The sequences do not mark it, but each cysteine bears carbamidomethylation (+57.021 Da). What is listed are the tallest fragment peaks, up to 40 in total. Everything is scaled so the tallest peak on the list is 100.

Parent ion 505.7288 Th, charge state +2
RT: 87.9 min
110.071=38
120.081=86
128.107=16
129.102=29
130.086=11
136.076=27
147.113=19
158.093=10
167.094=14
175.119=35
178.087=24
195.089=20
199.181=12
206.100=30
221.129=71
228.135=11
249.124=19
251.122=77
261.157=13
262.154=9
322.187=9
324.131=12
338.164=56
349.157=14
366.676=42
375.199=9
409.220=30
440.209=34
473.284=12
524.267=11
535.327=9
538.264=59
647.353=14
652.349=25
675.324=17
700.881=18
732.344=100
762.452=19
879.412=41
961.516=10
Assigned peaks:
mz,ion
175.12,y1+
262.15,y2+
409.22,y3+
538.26,y4+
675.32,y5+
338.16,y5++
732.34,y6+
366.68,y6++
879.41,y7+
440.21,y7++
158.09,y1-NH3+
251.12,a2+
167.09,internal GH-CO
195.09,internal GH
324.13,internal GHE
110.07,immonium H
120.08,immonium F
Shortlist:
1. MFGHEFSR (confidence 99%)
Modified residues: none; Error: -0.9 ppm; Explained intensity: 61%; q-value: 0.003; Neutral mass: 1009.443 Da; Termini: one end was not made by the enzyme; Order taken from the database: none

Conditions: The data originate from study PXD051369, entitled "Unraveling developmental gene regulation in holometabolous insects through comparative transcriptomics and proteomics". Sample: Bombyx mori. Sample conditions: material: whole animal; time: pupa, day 3 post-pupation; stage: pupa. Protease for the digest: trypsin. How were the spectra acquired? On Orbitrap Exploris 480, using HCD.